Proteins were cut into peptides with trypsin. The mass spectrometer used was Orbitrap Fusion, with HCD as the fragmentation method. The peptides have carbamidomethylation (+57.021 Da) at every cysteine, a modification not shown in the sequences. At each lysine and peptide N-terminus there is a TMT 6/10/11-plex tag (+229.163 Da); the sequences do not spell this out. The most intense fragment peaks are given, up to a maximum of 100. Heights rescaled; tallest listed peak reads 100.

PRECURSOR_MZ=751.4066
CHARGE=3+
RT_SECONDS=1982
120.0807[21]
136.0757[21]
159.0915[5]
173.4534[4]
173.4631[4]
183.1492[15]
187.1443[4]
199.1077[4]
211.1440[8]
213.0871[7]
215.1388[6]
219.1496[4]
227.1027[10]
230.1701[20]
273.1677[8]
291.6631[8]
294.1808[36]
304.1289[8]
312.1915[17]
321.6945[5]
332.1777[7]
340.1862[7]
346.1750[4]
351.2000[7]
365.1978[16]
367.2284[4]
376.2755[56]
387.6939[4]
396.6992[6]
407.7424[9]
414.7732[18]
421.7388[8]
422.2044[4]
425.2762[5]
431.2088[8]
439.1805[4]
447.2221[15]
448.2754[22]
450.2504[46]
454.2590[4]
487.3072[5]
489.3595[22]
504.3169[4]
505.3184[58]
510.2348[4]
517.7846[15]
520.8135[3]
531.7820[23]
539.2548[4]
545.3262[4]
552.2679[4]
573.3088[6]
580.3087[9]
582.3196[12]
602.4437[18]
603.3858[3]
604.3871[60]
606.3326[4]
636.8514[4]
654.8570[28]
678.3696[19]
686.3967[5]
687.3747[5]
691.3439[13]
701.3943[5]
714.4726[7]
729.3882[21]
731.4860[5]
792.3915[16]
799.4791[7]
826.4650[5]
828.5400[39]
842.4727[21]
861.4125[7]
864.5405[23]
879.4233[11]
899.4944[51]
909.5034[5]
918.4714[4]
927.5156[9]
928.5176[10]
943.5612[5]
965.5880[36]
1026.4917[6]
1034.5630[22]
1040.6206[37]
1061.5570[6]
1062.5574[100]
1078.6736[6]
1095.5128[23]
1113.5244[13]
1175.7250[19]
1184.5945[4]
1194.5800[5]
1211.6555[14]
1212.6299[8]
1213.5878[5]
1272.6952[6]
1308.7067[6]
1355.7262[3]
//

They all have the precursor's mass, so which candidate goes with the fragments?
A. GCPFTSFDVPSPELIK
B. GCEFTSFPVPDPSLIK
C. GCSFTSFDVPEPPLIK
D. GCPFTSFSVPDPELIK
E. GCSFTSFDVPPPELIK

Option D. Matched b and y ions per candidate: 11 for A, 4 for B, 4 for C, 15 for D and 7 for E.

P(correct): 0.99
Labelled peaks: 120.0807 = imm. F, 230.1701 = whole tag, 340.1862 = internal-PEL, 346.1750 = internal-PFT, 376.2755 = y1, 414.7732 = y5^2, 439.1805 = internal-PDPE, 447.2221 = b2, 489.3595 = y2, 520.8135 = y7^2, 552.2679 = internal-PDPEL, 602.4437 = y3, 691.3439 = b4, 731.4860 = y4, 792.3915 = b5, 828.5400 = y5, 861.4125 = b6-H2O, 879.4233 = b6, 943.5612 = y6, 1026.4917 = b7, 1040.6206 = y7, 1095.5128 = b8-H2O, 1113.5244 = b8, 1194.5800 = b9-H2O